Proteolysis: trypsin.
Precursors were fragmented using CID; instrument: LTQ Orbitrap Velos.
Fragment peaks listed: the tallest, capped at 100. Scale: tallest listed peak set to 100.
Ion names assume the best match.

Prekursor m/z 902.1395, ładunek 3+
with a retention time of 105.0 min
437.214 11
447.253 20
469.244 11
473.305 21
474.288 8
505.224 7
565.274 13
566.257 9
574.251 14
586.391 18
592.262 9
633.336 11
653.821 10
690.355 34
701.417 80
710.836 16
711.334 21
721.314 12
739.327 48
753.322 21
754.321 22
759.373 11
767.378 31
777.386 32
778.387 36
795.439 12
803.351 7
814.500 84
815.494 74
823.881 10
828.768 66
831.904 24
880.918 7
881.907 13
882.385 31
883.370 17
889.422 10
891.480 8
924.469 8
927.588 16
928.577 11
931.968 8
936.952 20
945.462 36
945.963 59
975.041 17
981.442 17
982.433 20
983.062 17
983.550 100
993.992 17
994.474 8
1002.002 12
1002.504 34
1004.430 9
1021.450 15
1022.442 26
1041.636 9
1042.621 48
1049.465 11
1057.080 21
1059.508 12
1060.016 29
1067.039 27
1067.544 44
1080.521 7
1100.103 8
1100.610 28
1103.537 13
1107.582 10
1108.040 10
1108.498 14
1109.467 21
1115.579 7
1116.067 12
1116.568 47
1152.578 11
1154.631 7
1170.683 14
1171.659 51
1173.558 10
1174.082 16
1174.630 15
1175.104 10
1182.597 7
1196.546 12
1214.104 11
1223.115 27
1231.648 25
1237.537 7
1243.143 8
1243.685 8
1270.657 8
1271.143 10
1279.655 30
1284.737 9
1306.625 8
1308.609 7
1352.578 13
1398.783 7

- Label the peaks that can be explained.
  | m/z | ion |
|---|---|
| 473.305 | y4 |
| 586.391 | y5 +L |
| 701.417 | y6 +D |
| 814.500 | y7 +L |
| 927.588 | y8 +L |
| 1042.621 | y9 +N[+0.9840] |
| 1171.659 | y10 +E |
| 1284.737 | y11 +I |
| 1398.783 | y12 +N |
| 983.550 | y17^2 |
| 1057.080 | y18^2 +F |
| 1100.610 | y19^2 +S |
| 1231.648 | y21^2 +DF |
| 505.224 | b4 |
| 592.262 | b5 +S |
| 739.327 | b6 +F |
| 1306.625 | b11 |
| 653.821 | b11^2 |
| 710.836 | b12^2 +N |
| 767.378 | b13^2 +I |
| 831.904 | b14^2 +E |
| 889.422 | b15^2 +N[+0.9840] |
| 945.963 | b16^2 +L |
| 1002.504 | b17^2 +L |
| 1060.016 | b18^2 +D |
| 1116.568 | b19^2 +L |
| 1173.558 | b20^2 +N |
| 1223.115 | b21^2 +V |
| 1279.655 | b22^2 +I |
| 1154.631 | y10-NH3 |
| 975.041 | y17-NH3^2 |
| 574.251 | b5-H2O |
| 721.314 | b6-H2O |
| 880.918 | b15-NH3^2 |
| 936.952 | b16-H2O^2 |
| 993.992 | b17-NH3^2 |
| 1108.040 | b19-NH3^2 |
| 1214.104 | b21-H2O^2 |
| 1270.657 | b22-H2O^2 |
| 1271.143 | b22-NH3^2 |
| 711.334 | a6 |
| 469.244 | internal-PENK |

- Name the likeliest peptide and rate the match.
  LEDFSFPENKVNIEN[+0.9840]LLDLNVIK
Confidence: almost certain